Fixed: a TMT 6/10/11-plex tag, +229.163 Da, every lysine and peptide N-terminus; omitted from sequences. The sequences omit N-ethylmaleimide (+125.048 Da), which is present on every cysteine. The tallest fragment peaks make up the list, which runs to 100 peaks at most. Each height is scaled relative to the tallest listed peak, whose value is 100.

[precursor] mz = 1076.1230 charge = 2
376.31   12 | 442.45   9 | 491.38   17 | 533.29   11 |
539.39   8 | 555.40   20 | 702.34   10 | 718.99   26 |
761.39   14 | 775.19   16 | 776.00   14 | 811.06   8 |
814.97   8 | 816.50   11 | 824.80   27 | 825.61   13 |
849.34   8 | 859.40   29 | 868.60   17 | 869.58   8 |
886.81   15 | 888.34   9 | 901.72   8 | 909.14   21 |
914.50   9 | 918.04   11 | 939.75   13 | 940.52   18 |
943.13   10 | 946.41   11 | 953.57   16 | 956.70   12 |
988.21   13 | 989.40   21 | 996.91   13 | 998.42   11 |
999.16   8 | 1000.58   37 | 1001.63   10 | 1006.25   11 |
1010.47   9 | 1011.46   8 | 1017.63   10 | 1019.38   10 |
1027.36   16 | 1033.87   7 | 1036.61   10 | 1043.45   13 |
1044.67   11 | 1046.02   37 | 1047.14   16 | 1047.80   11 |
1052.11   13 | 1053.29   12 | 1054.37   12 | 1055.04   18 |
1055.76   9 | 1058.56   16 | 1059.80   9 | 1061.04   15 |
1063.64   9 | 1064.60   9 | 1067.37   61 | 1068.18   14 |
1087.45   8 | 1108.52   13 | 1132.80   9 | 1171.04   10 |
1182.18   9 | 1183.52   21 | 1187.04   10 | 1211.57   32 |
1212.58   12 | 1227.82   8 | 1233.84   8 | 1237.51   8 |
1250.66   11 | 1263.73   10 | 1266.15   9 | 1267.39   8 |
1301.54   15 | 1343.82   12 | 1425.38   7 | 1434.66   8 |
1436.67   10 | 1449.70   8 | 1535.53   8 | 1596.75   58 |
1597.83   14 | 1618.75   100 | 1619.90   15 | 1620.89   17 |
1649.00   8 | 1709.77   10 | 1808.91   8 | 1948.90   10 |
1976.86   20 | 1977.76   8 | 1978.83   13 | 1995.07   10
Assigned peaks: 940.52: y9, 1087.45: y10, 1250.66: y11, 1434.66: y13, 761.39: y14 2+, 1618.75: y15, 533.29: b2, 1211.57: b8, 1436.67: b10, 1649.00: b12, 1976.86: b16, 1036.61: a7, 1067.37: prec-H2O 2+, 1212.58: b8 iso1, 1619.90: y15 iso1, 1977.76: b16 iso1
Peptide: FRPSIAYFPQIVSVAAR
P(correct): 99%
PTMs: only the fixed ones; Calculated mass: 2150.2203 Da; Precursor error: +5.2 ppm; Explained intensity: 24%; Bond coverage: 9 of 16; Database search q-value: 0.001; Protein match: Isochorismatase domain-containing protein 2A (Isoc2a, P85094); Position in protein: 27-43; Observed mass: 2150.231 Da

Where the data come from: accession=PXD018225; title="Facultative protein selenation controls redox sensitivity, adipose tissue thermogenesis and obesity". Sampled organism(s): Mus musculus. The sample was digested using trypsin. MS/MS on LTQ Orbitrap Velos, fragmentation by CID. Expect fragment mass errors of up to 0.5 m/z.